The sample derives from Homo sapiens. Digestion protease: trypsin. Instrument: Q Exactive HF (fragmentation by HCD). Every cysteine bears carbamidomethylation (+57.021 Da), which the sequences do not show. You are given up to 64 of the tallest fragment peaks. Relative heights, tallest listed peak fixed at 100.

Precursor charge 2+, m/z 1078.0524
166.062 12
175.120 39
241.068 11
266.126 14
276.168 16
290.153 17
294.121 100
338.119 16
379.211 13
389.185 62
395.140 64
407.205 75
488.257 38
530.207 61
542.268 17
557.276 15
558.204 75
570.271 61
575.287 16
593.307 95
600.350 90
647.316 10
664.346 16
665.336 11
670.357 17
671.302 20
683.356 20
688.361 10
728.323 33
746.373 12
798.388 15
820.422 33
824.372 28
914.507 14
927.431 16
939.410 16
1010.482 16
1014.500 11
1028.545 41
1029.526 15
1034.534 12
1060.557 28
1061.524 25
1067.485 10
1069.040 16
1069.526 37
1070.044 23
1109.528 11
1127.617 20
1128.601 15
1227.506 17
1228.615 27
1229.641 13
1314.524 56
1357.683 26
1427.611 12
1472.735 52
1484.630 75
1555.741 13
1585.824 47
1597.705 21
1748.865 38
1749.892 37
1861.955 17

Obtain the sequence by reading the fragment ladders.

With a charge of 2+, the precursor at m/z 1078.0524 amounts to 2154.090 Da as a neutral molecule.

y ions in order from the C-terminus, measured from water plus a proton (19.018):
y1 175.120: +156.102 = R
y ion 600.350: +425.230 = an open gap
y ion 914.507: +314.157 = a gap that could be K + W, or Q + W
y ion 1028.545: +114.038 = N
y ion 1127.617: +99.072 = V
y ion 1472.735: +345.118 = an open gap
y ion 1585.824: +113.089 = L/I
y ion 1861.955: +276.131 = a gap that could be E + F, or L/I + Y
From the final y ion to the whole peptide (MH+): 293.14 = a gap that could be H + R

The b ions, taken from the N-terminus, build up from a proton (1.007):
b1 166.062: +165.055 = H with the terminal +27.99
b2 294.121: +128.059 = Q
b3 407.205: +113.084 = L/I
b4 570.271: +163.066 = Y
b5 683.356: +113.085 = L/I
b6 798.388: +115.032 = D
b7 927.431: +129.043 = E
b ion 1555.741: +628.310 = an open gap

The complement of y 1127.617 lies 101.06 from b 927.431: T

Sequence with mass gaps: [+27.9949]-HQLYLDETVN{314.157}{425.230}R. Mass does not tell L from I, so L stands for either.

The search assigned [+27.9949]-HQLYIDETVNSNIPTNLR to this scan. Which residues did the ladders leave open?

The gap of 314.157 is SNI, calculated 314.159.
The gap of 425.230 is PTNL, calculated 425.227.
Whole peptide: calculated 2154.071 Da, measured 2154.090.

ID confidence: 85%
Interpreted peaks: 166.062 (b1), 175.120 (y1), 266.126 (a2), 294.121 (b2), 379.211 (a3), 407.205 (b3), 570.271 (b4), 600.350 (y5), 665.336 (b5-H2O), 670.357 (y12-H2O++), 683.356 (b5), 798.388 (b6), 914.507 (y8), 927.431 (b7), 1028.545 (y9), 1069.040 (precursor-H2O++), 1069.526 (precursor-NH3++), 1109.528 (b9-H2O), 1127.617 (y10), 1472.735 (y13), 1555.741 (b13), 1585.824 (y14), 1748.865 (y15), 1861.955 (y16)